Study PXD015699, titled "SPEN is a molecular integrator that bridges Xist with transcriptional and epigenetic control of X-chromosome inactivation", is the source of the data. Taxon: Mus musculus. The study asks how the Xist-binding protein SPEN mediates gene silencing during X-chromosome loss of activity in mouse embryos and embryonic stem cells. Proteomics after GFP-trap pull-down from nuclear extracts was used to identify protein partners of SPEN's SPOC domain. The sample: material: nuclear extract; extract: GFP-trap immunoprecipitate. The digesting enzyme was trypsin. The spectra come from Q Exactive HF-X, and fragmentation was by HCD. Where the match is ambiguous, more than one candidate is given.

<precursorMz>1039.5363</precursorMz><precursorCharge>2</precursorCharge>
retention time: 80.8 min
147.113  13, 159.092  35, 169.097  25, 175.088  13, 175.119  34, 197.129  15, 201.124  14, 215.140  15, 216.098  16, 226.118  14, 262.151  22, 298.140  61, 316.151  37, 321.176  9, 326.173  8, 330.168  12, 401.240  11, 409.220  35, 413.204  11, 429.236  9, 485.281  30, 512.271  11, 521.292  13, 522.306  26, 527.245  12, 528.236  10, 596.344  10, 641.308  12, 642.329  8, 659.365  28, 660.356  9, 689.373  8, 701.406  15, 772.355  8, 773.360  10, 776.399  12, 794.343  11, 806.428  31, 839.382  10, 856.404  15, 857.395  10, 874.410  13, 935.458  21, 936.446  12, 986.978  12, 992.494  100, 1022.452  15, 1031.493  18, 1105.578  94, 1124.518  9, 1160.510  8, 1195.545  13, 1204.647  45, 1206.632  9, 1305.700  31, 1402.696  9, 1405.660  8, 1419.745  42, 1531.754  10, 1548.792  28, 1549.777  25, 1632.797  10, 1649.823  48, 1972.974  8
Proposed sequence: VSEITENTVLGEFHLFSR
How sure: almost certain
Alternatives: none close
Modified residues: none
Elemental formula: C93H144N24O30
Theoretical neutral mass: 2077.0480 Da
Precursor error: +4.8 ppm
Intensity explained: 70%
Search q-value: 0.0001
Protein's organism: Mus musculus
Observed mass: 2077.058 Da
Residues whose order the peaks leave open: V1-E3
Fragment ions:
992.49: y(8)+
1105.58: y(9)+
298.14: b(3)-H2O+
1649.82: y(14)+
1204.65: y(10)+
1419.75: y(12)+
316.15: b(3)+
409.22: y(3)+
175.12: y(1)+
1305.70: y(11)+
806.43: y(6)+
1548.79: y(13)+
659.37: y(5)+
522.31: y(4)+
169.10: b(2)-H2O+
262.15: y(2)+
935.46: y(7)+
216.10: internal NT
197.13: internal IT-H2O
856.40: b(8)-H2O+
215.14: internal IT
201.12: internal TV
874.41: b(8)+
641.31: b(6)-H2O+
330.17: internal SEI
512.27: b(5)-H2O+
401.24: a(4)+
1632.80: y(14)-NH3+
857.40: b(8)-NH3+
1531.75: y(13)-NH3+
773.36: b(7)+
1402.70: b(13)-NH3+
429.24: b(4)+
642.33: y(5)-NH3+